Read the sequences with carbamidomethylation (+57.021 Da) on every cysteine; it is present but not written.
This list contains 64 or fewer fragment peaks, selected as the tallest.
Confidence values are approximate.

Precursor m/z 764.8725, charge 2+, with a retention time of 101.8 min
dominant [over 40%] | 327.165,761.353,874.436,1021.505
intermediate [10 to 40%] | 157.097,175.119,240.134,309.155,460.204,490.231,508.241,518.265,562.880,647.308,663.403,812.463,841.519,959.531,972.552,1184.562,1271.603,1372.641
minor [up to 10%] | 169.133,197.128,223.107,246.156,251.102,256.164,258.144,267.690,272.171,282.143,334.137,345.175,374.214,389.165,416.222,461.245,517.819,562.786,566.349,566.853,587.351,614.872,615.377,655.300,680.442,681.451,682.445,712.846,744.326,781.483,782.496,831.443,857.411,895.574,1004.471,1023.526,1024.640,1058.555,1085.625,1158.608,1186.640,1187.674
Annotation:
157.097  b1
175.119  y1
223.107  int. SY-CO
240.134  b2-H2O
246.156  y2
251.102  int. SY
258.144  b2
327.165  b3-H2O
345.175  b3
374.214  y3
461.245  y4
490.231  b4-H2O
508.241  b4
518.265  y5
647.308  y6
655.300  b5
744.326  y7-NH3
761.353  y7
857.411  y8-NH3
874.436  y8
1004.471  y9-NH3
1021.505  y9
1184.562  y10
1271.603  y11
1372.641  y12
Candidate: (carb)-ITSYFLNEGSQAR
Match confidence: near certain
Mods: carbamylation on the N-terminus; Molecular formula: C66H101N19O23; Precursor mass error: -0.9 ppm; Protein match: Ribonuclease H2 subunit A (RNASEH2A, O75792); Location: 268-280; Precursor neutral mass: 1527.730 Da

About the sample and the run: Sample from Homo sapiens. Experimental condition: strain: NB4; material: cells; medium: RPMI-1640; method: label-free nanoLC-MS/MS, Q Exactive, Top10 HCD. The protease used was trypsin. Peptide fragmentation: HCD.